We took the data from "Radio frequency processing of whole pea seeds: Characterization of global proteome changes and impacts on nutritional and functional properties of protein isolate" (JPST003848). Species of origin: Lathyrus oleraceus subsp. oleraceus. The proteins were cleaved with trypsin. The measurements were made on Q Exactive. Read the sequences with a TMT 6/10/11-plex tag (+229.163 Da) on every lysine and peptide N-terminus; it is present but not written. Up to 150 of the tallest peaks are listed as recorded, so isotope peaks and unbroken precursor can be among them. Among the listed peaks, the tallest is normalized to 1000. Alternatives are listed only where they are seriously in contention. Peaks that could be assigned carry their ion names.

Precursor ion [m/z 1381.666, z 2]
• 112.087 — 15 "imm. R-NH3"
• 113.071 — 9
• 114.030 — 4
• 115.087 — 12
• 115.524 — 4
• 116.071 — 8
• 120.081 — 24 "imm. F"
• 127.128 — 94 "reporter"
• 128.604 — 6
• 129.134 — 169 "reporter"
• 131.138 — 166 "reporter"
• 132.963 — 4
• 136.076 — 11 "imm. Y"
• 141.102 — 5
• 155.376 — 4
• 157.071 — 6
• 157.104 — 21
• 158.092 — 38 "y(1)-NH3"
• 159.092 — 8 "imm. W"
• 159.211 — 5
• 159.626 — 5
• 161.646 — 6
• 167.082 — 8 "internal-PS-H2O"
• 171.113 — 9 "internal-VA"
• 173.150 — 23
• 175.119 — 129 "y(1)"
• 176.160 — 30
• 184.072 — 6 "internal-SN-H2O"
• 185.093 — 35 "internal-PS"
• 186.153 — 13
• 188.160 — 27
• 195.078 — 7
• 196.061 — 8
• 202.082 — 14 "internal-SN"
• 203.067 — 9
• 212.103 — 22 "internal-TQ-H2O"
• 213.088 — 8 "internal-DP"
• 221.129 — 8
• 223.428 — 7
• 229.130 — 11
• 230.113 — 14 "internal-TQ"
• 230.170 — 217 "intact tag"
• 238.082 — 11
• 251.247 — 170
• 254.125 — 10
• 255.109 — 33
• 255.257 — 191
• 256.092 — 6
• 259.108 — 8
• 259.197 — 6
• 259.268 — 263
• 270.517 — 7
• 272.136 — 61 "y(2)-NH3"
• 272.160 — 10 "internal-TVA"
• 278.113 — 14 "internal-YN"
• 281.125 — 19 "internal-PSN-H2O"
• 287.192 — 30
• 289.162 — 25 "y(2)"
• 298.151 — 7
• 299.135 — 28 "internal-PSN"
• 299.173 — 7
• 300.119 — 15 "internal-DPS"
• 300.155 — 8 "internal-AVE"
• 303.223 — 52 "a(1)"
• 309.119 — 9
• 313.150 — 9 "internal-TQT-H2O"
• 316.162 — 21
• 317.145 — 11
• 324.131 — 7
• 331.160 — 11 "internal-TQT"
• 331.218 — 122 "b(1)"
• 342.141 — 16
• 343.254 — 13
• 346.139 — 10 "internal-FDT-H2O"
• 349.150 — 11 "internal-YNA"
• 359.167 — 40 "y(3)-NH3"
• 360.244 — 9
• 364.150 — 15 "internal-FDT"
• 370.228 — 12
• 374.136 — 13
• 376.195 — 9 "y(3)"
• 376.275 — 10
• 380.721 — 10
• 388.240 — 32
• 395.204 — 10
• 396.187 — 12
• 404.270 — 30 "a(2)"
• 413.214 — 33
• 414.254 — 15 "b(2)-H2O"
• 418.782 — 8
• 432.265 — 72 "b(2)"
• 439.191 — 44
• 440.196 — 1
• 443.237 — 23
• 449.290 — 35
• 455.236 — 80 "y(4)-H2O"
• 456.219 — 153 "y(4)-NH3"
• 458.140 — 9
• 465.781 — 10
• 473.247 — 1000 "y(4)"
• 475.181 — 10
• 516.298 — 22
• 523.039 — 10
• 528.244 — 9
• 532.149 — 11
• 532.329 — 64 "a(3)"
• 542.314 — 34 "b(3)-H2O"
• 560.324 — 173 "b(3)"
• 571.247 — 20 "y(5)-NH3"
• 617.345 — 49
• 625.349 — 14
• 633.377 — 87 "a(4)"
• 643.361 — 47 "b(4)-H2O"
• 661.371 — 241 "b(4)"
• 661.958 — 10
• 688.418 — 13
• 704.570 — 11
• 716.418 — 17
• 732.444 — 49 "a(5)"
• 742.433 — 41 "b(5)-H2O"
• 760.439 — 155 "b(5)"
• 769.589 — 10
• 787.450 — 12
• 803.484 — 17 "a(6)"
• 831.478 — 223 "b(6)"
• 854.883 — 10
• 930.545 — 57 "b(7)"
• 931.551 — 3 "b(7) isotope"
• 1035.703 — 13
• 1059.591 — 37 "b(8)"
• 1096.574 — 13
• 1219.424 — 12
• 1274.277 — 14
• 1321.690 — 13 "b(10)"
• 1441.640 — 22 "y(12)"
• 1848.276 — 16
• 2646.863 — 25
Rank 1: TTQTVAVEFDTFYNAAWDPSNR
Probability: 0.99
Lower-ranked matches: nothing close
PTMs: only the fixed ones
Monoisotopic mass: 2761.3187 Da
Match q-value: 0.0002
Residues whose order the peaks leave open: F9-D10, T11-D18